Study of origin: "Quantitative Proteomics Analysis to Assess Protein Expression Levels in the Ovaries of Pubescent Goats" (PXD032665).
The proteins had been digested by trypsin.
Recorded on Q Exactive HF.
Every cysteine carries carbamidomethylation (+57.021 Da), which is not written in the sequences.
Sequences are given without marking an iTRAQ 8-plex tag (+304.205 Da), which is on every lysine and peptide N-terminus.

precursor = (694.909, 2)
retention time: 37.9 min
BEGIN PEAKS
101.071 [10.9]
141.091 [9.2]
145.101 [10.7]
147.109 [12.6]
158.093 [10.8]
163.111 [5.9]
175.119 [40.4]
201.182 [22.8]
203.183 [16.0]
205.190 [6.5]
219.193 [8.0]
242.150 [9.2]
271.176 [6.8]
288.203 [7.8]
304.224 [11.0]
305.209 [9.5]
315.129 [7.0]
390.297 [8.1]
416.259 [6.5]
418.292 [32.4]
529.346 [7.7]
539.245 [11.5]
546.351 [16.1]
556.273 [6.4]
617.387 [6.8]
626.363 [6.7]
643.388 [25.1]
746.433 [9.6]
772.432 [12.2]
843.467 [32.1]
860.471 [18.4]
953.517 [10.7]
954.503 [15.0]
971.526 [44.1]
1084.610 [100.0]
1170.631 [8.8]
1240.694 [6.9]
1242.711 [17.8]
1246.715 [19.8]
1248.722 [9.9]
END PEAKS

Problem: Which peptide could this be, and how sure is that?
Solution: LQAENLQIR
ID confidence: very high

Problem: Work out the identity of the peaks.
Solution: 175.119 y(1), 288.203 y(2), 416.259 y(3), 529.346 y(4), 643.388 y(5), 772.432 y(6), 843.467 y(7), 971.526 y(8), 418.292 b(1), 546.351 b(2), 617.387 b(3), 746.433 b(4), 860.471 b(5), 158.093 y(1)-17, 271.176 y(2)-17, 626.363 y(5)-17, 953.517 y(8)-18, 954.503 y(8)-17, 390.297 a(1), 242.150 int. LQ, 315.129 int. AEN, 101.071 Imm-Q

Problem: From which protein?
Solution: GIT Spa2 homology (SHD) domain-containing protein (A0A8C2SK78), residues 452 to 460; it is shared, with other genes numbering 2.